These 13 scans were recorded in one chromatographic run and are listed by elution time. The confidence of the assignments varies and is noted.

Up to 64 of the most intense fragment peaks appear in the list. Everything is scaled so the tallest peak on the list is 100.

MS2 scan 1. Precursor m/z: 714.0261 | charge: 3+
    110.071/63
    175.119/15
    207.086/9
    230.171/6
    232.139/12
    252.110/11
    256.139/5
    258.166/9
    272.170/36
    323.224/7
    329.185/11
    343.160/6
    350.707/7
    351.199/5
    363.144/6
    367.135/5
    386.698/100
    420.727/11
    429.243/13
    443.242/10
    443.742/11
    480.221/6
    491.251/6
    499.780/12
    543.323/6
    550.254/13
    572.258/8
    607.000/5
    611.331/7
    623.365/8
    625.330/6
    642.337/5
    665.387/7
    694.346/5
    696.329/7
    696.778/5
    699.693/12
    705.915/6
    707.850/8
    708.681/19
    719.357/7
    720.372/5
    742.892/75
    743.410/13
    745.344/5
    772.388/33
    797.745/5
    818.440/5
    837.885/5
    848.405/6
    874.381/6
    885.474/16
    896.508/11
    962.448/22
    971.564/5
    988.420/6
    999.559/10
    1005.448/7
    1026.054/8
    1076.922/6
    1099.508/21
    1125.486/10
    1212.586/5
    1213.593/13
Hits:
  [TMTpro]-THNDIIHNENMRQ[Deamidated]GR: 65%
  [TMTpro]-THNDIIHNEN[Deamidated]MRQGR: 25%
  [TMTpro]-THNDIIHNENMR[Deamidated]QGR: 5%
Fragment annotation (first sequence): 175.119 = y1 | 232.139 = y2 | 1005.448 = y8 | 543.323 = b2 | 329.185 = b3(2+) | 772.388 = b4 | 386.698 = b4(2+) | 885.474 = b5 | 443.242 = b5(2+) | 499.780 = b6(2+) | 625.330 = b8(2+) | 745.344 = y6-17 | 874.381 = y7-17 | 988.420 = y8-17 | 1125.486 = y9-17 | 343.160 = internal NDI | 367.135 = internal HND | 480.221 = internal HNDI | 110.071 = imm(H)

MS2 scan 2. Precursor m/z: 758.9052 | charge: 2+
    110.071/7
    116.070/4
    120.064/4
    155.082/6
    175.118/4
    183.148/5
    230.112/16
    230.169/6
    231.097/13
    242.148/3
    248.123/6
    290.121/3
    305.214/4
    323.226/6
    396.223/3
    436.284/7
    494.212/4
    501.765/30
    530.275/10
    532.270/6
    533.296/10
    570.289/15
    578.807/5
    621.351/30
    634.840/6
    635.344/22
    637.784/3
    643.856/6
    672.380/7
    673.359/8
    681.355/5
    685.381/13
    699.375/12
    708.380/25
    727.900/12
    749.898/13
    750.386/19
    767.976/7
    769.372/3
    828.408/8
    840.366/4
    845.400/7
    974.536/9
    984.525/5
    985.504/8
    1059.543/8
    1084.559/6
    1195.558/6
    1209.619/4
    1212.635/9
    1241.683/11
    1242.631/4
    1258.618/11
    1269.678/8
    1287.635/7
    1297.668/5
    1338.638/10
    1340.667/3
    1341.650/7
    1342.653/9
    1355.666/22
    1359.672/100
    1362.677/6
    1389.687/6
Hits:
  [TMTpro]-NNRPSEGPLQT: 99%
Formula: C57[13C]7H106N18[15N]2O22
Cleavage: one end was not made by the enzyme
Fragment annotation: 120.064 = y1 | 248.123 = y2 | 828.408 = y8 | 533.296 = b2 | 501.765 = b6(2+) | 1059.543 = b7 | 530.275 = b7(2+) | 578.807 = b8(2+) | 1269.678 = b9 | 635.344 = b9(2+) | 699.375 = b10(2+) | 230.112 = y2-18 | 231.097 = y2-17 | 672.380 = b3-17 | 985.504 = b6-17 | 570.289 = b8-17(2+) | 1241.683 = a9 | 749.898 = prec-18(2+) | 750.386 = prec-17(2+) | 396.223 = internal GPLQ | 305.214 = tag ion

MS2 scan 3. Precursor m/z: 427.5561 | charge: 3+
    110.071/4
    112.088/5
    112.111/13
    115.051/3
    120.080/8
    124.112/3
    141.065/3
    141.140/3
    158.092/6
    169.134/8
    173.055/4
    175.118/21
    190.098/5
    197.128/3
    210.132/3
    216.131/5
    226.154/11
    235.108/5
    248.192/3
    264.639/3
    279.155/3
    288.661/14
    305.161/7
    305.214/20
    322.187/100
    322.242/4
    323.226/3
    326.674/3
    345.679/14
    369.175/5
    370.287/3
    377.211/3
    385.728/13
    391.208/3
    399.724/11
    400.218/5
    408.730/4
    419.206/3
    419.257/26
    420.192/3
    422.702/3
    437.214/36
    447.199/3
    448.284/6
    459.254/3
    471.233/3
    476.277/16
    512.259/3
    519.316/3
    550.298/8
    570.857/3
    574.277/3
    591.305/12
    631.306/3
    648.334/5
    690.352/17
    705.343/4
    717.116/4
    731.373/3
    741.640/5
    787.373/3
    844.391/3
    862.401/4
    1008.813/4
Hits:
  [TMTpro]-NGDGT[Dehydrated]IDFR: 90%
Formula: C49[13C]7H86N14[15N]2O18
Fragment annotation: 175.118 = y1 | 322.187 = y2 | 437.214 = y3 | 550.298 = y4 | 690.352 = y6 | 345.679 = y6(2+) | 862.401 = y8 | 419.257 = b1 | 476.277 = b2 | 591.305 = b3 | 648.334 = b4 | 158.092 = y1-17 | 305.161 = y2-17 | 419.206 = y3-18 | 420.192 = y3-17 | 787.373 = y7-18 | 844.391 = y8-18 | 422.702 = y8-18(2+) | 459.254 = b2-17 | 574.277 = b3-17 | 631.306 = b4-17 | 448.284 = a2 | 141.065 = internal GT[Dehydrated] | 169.134 = internal T[Dehydrated]I-28 | 173.055 = internal GD | 197.128 = internal T[Dehydrated]I | 369.175 = internal DGT[Dehydrated]I | 112.088 = imm(R-17) | 120.080 = imm(F) | 305.214 = tag ion

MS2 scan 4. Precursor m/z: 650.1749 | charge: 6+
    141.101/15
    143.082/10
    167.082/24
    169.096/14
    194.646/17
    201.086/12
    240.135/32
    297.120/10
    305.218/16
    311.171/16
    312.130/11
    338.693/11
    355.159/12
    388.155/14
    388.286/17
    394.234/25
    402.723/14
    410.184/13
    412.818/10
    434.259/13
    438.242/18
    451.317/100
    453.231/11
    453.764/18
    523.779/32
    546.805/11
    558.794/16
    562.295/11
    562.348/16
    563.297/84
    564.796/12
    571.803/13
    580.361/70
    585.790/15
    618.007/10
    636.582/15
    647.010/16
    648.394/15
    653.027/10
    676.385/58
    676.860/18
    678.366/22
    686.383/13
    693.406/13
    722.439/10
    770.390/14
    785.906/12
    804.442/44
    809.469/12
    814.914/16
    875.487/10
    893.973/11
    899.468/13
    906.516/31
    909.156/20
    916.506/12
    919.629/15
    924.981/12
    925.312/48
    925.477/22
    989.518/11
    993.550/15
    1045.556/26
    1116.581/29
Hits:
  [TMTpro]-EELQANGSAPAADK[TMTpro]EEPAAAGSGAASPSAAEK[TMTpro] at M+1: 90%
Formula: C146[13C]21H271N39[15N]6O60
Fragment annotation: 451.317 = y1 | 580.361 = y2 | 722.439 = y4 | 809.469 = y5 | 906.516 = y6 | 453.764 = y6(2+) | 993.550 = y7 | 434.259 = b1 | 563.297 = b2 | 676.385 = b3 | 804.442 = b4 | 875.487 = b5 | 989.518 = b6 | 562.348 = y2-18 | 1116.581 = b16-17(2+) | 648.394 = a3 | 647.010 = prec-18(6+) | 141.101 = internal AP-28 | 143.082 = internal AA | 169.096 = internal AP | 201.086 = internal AE | 240.135 = internal APA | 311.171 = internal APAA | 355.159 = internal PAAD | 916.506 = internal PAADK[TMTpro]E

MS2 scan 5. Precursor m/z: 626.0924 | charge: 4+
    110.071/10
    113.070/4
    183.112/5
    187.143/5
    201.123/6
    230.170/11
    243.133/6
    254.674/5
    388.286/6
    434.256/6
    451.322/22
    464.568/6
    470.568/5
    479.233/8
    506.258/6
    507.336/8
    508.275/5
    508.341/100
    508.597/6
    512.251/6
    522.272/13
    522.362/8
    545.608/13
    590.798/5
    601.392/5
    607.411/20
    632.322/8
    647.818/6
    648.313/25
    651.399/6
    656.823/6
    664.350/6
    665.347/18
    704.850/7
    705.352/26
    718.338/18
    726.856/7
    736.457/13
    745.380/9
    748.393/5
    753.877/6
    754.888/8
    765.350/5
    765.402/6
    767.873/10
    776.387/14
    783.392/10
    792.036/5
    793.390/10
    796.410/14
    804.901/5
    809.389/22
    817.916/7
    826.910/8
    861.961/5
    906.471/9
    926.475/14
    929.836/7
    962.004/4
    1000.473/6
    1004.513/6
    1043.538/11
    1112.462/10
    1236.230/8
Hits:
  [TMTpro]-ETEELHHDR[Deamidated]VTLEVGK[TMTpro]: 90%
Formula: C96[13C]14H179N25[15N]4O36
Fragment annotation: 451.322 = y1 | 508.341 = y2 | 254.674 = y2(2+) | 607.411 = y3 | 736.457 = y4 | 434.256 = b1 | 664.350 = b3 | 793.390 = b4 | 906.471 = b5 | 1043.538 = b6 | 522.272 = b6(2+) | 590.798 = b7(2+) | 648.313 = b8(2+) | 726.856 = b9(2+) | 776.387 = b10(2+) | 826.910 = b11(2+) | 632.322 = b13(3+) | 665.347 = b14(3+) | 718.338 = b9-17(2+) | 767.873 = b10-17(2+) | 817.916 = b11-18(2+) | 183.112 = internal VT-18 | 201.123 = internal VT | 243.133 = internal EL | 110.071 = imm(H)

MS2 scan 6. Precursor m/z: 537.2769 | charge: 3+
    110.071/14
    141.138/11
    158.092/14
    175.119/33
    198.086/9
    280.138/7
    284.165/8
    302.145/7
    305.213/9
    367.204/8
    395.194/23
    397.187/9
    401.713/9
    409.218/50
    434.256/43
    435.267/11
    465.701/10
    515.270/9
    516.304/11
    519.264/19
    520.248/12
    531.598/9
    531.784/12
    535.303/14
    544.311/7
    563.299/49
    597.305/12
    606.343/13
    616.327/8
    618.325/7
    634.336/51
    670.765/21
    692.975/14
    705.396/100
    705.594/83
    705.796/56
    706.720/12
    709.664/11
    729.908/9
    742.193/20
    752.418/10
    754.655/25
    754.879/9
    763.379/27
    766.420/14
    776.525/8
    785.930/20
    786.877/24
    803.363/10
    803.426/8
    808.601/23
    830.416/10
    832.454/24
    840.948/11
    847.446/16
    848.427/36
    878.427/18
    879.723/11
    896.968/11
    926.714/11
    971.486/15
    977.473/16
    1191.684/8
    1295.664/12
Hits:
  [TMTpro]-EEAENT[Dehydrated]LQSFR: 85%
Formula: C63[13C]7H109N17[15N]2O24
Fragment annotation: 175.119 = y1 | 409.218 = y3 | 367.204 = y6(2+) | 847.446 = y7 | 434.256 = b1 | 563.299 = b2 | 634.336 = b3 | 763.379 = b4 | 158.092 = y1-17 | 519.264 = y4-18 | 520.248 = y4-17 | 830.416 = y7-17 | 616.327 = b3-18 | 535.303 = a2 | 606.343 = a3 | 531.598 = prec-17(3+) | 305.213 = tag ion

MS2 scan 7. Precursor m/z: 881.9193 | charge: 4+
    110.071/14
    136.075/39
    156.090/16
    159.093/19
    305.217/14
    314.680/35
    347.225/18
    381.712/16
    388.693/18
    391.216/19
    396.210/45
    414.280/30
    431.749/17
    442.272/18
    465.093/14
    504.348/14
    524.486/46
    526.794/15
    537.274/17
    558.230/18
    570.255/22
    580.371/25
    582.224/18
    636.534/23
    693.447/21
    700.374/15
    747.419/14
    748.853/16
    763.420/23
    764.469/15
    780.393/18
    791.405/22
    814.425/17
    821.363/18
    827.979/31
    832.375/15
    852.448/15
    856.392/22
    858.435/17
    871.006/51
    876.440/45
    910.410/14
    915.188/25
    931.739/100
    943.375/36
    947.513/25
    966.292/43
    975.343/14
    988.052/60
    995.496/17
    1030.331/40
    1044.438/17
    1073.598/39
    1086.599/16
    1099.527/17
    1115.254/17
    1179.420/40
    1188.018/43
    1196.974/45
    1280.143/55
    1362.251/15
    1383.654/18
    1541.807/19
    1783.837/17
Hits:
  [TMTpro]-HWYVGEGM[Oxidation]EEGEFSEAREDMAALEK[TMTpro]: 40%
  [TMTpro]-HWYVGEGMEEGEFSEAREDM[Oxidation]AALEK[TMTpro]: 20%
Fragment annotation (first sequence): 580.371 = y2 | 693.447 = y3 | 347.225 = y3(2+) | 764.469 = y4 | 442.272 = b1 | 314.680 = b2(2+) | 791.405 = b3 | 396.210 = b3(2+) | 947.513 = b5 | 1044.438 = b15(2+) | 1188.018 = y18-17(2+) | 414.280 = a1 | 763.420 = a3 | 110.071 = imm(H) | 136.075 = imm(Y) | 159.093 = imm(W)

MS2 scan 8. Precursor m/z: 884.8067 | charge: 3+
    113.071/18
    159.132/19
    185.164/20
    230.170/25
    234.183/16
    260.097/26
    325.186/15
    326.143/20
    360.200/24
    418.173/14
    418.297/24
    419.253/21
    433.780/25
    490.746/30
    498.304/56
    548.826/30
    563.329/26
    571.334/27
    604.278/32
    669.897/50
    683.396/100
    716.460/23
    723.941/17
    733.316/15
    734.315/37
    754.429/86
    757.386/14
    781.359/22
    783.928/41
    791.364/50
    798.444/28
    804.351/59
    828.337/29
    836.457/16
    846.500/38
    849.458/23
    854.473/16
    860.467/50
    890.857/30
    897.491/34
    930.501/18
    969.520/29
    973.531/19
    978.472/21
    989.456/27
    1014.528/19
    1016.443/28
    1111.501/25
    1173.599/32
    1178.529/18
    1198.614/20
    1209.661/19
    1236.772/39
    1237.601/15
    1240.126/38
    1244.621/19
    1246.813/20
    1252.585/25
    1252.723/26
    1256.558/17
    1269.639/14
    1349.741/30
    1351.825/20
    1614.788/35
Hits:
  [TMTpro]-K[TMTpro]EEELQ[Deamidated]AALARAEDEGGAR: 50%
  [TMTpro]-K[TMTpro]EEELQAALARAEDEGGAR at M+1: 40%
Fragment annotation (first sequence): 360.200 = y4 | 604.278 = y6 | 733.316 = y7 | 804.351 = y8 | 433.780 = b2(2+) | 498.304 = b3(2+) | 1269.639 = y13-17 | 1349.741 = b6-17

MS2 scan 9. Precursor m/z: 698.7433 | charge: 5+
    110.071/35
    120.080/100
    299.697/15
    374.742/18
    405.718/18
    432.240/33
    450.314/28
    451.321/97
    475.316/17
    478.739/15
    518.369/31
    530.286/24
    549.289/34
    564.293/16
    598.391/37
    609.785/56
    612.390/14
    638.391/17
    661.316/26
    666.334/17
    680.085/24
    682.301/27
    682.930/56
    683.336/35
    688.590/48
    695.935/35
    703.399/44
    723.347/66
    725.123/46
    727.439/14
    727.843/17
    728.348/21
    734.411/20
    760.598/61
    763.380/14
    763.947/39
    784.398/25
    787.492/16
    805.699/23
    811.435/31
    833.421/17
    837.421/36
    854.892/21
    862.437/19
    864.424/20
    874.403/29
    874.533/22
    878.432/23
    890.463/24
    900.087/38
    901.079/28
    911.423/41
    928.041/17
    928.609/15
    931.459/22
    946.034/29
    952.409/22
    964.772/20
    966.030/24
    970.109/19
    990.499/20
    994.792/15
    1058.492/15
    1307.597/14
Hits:
  [TMTpro]-STAGDTHLGGEDFDN[Deamidated]RM[Oxidation]VSHLAEEFK[TMTpro] at M+1: 35%
Fragment annotation: 451.321 = y1 | 598.391 = y2 | 299.697 = y2(2+) | 727.439 = y3 | 763.380 = y16(3+) | 837.421 = b6 | 723.347 = b12(2+) | 478.739 = b7-18(2+) | 110.071 = imm(H) | 120.080 = imm(F)

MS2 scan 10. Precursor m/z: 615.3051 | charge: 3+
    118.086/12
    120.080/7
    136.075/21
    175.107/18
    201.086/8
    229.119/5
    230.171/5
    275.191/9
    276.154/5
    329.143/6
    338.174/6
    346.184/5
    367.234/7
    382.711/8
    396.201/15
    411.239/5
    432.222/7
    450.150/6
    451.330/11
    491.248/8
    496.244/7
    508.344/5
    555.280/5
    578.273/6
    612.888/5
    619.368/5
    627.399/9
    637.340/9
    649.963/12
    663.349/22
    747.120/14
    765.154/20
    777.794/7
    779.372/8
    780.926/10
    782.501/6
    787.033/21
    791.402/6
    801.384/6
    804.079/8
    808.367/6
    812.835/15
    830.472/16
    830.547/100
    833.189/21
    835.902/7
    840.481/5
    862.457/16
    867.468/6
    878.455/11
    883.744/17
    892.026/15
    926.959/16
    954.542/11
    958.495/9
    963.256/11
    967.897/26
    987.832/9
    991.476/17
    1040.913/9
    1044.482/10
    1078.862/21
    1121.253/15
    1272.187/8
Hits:
  [TMTpro]-WGDAGAEYVVESTGV: 90%
Formula: C76[13C]7H123N17[15N]2O28
Cleavage: one end was not made by the enzyme
Fragment annotation: 118.086 = y1 | 175.107 = y2 | 276.154 = y3 | 791.402 = b5 | 991.476 = b7 | 136.075 = imm(Y)

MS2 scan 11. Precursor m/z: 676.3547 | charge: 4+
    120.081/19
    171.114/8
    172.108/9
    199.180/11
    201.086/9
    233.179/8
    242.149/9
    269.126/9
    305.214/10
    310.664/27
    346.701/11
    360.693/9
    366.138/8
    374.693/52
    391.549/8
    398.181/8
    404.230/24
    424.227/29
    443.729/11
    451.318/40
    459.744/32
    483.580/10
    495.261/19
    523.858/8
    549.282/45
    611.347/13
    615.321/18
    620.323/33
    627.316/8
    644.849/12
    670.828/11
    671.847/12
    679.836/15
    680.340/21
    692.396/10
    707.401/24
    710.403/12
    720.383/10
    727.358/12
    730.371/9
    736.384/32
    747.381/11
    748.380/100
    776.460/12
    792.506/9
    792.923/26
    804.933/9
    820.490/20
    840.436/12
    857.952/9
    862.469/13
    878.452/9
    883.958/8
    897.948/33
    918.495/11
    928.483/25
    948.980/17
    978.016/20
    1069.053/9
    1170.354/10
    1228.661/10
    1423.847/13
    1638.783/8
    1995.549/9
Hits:
  [TMTpro]-EDAQVAAEILEIADTPSGDK[TMTpro] with a sodium ion in place of a proton (+21.982 Da); the site is not settled: 90%
Fragment annotation: 451.318 = y1 | 710.403 = y4 | 404.230 = y5(2+) | 679.836 = y10(2+) | 736.384 = y11(2+) | 792.923 = y12(2+) | 928.483 = y15(2+) | 978.016 = y16(2+) | 549.282 = b2 | 620.323 = b3 | 748.380 = b4 | 918.495 = b6 | 692.396 = y4-18 | 346.701 = y4-18(2+) | 670.828 = y10-18(2+) | 883.958 = y14-18(2+) | 1069.053 = y18-17(2+) | 730.371 = b4-18 | 720.383 = a4 | 671.847 = prec-18(4+) | 171.114 = internal VA | 201.086 = internal AE | 242.149 = internal VAA | 305.214 = tag ion | 680.340 = y10(2+) M+1

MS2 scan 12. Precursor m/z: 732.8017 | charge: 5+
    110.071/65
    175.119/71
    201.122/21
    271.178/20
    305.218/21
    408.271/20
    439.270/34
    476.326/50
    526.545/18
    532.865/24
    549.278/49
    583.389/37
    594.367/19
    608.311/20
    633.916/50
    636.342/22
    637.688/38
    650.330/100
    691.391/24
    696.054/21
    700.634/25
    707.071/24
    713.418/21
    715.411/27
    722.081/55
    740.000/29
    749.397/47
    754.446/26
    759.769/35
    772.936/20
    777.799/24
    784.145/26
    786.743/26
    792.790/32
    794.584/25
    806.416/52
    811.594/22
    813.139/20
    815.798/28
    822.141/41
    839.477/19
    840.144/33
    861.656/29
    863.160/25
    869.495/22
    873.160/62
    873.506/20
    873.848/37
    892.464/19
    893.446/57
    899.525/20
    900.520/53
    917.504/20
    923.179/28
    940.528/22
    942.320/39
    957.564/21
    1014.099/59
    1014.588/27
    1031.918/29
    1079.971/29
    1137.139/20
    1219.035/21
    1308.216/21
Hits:
  [TMTpro]-TLK[TMTpro]LTTPTYGDLNHLVSATMSGVTTC[Carbamidomethyl]LR at M+1: 98%
Formula: C147[13C]14H270N38[15N]4O49S2
Fragment annotation: 175.119 = y1 | 549.278 = y4 | 650.330 = y5 | 749.397 = y6 | 806.416 = y7 | 893.446 = y8 | 476.326 = b3(2+) | 532.865 = b4(2+) | 583.389 = b5(2+) | 633.916 = b6(2+) | 900.520 = b11(2+) | 1014.099 = b13(2+) | 722.081 = b14(3+) | 759.769 = b15(3+) | 792.790 = b16(3+) | 271.178 = y2-17 | 201.122 = internal VT | 110.071 = imm(H)

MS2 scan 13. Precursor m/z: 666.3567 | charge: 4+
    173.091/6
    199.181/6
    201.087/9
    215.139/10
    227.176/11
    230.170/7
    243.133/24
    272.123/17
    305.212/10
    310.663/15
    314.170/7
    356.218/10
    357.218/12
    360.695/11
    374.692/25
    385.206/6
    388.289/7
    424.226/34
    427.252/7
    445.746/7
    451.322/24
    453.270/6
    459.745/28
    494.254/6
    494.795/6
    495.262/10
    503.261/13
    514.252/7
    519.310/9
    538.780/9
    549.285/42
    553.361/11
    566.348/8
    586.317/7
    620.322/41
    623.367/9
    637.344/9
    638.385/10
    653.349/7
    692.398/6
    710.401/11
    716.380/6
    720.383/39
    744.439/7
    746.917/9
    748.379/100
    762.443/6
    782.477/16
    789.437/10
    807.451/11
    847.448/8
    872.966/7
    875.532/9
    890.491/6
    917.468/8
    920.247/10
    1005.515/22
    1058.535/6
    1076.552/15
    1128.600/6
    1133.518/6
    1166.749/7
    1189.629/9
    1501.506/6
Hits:
  [TMTpro]-EDAQVAAEILEIADT[Dehydrated]PSGDK[TMTpro]: 80%
Fragment annotation: 451.322 = y1 | 566.348 = y2 | 623.367 = y3 | 710.401 = y4 | 807.451 = y5 | 890.491 = y6 | 445.746 = y6(2+) | 1005.515 = y7 | 503.261 = y7(2+) | 1076.552 = y8 | 538.780 = y8(2+) | 1189.629 = y9 | 716.380 = y11(2+) | 872.966 = y14(2+) | 549.285 = b2 | 620.322 = b3 | 748.379 = b4 | 847.448 = b5 | 692.398 = y4-18 | 789.437 = y5-18 | 494.254 = y7-18(2+) | 1058.535 = y8-18 | 586.317 = y9-18(2+) | 720.383 = a4 | 173.091 = internal AE-28 | 199.181 = internal IL-28 | 201.087 = internal AE | 215.139 = internal EI-28 | 227.176 = internal IL | 243.133 = internal EI | 272.123 = internal AAE | 314.170 = internal AEI | 356.218 = internal EIL | 385.206 = internal AAEI | 427.252 = internal AEIL | 305.212 = tag ion

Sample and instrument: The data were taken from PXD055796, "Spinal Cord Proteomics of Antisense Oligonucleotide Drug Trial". The sample derives from Homo sapiens. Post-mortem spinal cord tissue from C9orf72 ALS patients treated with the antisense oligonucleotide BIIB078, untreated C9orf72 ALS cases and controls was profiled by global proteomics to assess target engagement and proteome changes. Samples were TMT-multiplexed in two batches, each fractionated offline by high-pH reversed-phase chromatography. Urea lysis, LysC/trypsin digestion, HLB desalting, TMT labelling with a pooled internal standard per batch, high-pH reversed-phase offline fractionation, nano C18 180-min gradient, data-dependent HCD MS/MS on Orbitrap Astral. Recorded for this sample: run type: fraction series; material: spinal cord tissue; extract: high-pH reversed-phase peptide fraction; fraction: 49. Proteins were subjected to digestion with trypsin. Fragment spectra were generated by HCD and measured on Orbitrap Astral.